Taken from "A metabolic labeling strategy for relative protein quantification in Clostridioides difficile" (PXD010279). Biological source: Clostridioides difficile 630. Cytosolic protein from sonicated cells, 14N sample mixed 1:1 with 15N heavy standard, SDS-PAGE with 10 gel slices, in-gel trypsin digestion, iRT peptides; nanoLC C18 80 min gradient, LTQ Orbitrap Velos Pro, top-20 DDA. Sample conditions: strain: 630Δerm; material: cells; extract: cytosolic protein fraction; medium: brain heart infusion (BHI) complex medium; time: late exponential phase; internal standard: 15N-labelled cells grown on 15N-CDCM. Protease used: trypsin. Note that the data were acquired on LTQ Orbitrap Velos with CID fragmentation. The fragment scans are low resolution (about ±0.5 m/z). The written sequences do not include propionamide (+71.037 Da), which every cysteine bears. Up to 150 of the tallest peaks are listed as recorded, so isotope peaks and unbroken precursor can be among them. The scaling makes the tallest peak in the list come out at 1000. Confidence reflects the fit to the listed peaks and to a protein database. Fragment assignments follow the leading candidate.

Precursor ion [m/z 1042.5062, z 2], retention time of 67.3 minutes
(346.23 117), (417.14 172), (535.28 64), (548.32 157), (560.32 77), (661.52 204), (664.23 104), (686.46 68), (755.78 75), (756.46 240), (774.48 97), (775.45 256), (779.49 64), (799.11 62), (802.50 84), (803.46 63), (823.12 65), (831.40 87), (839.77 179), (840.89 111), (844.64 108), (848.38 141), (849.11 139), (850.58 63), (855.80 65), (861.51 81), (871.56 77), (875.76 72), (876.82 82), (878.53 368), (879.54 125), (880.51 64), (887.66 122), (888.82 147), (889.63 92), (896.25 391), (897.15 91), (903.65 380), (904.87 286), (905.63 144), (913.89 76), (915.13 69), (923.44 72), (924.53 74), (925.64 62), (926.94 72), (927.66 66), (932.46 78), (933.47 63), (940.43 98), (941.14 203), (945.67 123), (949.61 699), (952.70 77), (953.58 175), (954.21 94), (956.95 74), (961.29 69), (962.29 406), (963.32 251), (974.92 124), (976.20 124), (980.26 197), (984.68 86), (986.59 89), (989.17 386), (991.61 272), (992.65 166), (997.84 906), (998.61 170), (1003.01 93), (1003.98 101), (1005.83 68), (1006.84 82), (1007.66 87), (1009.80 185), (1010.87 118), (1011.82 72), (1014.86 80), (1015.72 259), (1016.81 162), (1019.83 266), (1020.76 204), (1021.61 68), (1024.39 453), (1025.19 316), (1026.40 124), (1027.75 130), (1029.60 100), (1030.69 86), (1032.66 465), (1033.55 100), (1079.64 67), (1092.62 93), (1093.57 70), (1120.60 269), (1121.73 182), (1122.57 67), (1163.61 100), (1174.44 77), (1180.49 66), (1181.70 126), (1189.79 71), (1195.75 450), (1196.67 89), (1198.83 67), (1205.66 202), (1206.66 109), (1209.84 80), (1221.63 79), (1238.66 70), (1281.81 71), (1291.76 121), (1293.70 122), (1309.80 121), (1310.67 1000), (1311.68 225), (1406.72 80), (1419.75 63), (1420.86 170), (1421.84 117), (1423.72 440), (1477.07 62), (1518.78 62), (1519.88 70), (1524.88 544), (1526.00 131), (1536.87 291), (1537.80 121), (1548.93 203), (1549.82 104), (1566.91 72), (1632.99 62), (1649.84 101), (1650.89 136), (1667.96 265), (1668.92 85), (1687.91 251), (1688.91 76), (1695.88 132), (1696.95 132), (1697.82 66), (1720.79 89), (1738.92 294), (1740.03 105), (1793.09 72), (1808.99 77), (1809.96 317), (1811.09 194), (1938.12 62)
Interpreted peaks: 1310.67: y11; 949.61: y16(2+); 1524.88: y13; 1032.66: y9; 1195.75: y10; 1423.72: y12 or b12; 903.65: y8; 1809.96: b16; 1738.92: b15; 1536.87: b13; 1667.96: b14; 775.45: y7; 1687.91: y14; 756.46: b7-H2O; 1311.68: y11 iso1; 661.52: y6 or b6; 1811.09: b16 iso1; 548.32: y5; 1650.89: b14-NH3; 1526.00: y13 iso1; 1181.70: b10; 1293.70: y11-NH3; 1537.80: b13 iso1; 1291.76: b11-H2O; 1309.80: b11; 346.23: y3; 844.64: y14(2+); 1740.03: b15 iso1; 1649.84: b14-H2O; 1163.61: b10-H2O; 774.48: b7; 1196.67: y10 iso1; 1668.92: b14 iso1; 861.51: a8; 871.56: b8-H2O; 560.32: b5; 1688.91: y14 iso1; 1281.81: a11; 1519.88: b13-NH3; 1518.78: b13-H2O; 1938.12: b17
Proposed peptide: DAPIYTIDYEQNLMAAQK (0.99)
Chemical formula: C92H142N22O31S; Mass error: +2.2 ppm; Bond coverage: 13 of 17; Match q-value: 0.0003; Protein: ABC-type transport system, oligopeptide-family solute-binding protein (appA, Q183A6); Location: 477-494; Species: Clostridioides difficile; Stretches of unproven order: D1-A2, P3-I4, T6-I7, N12-L13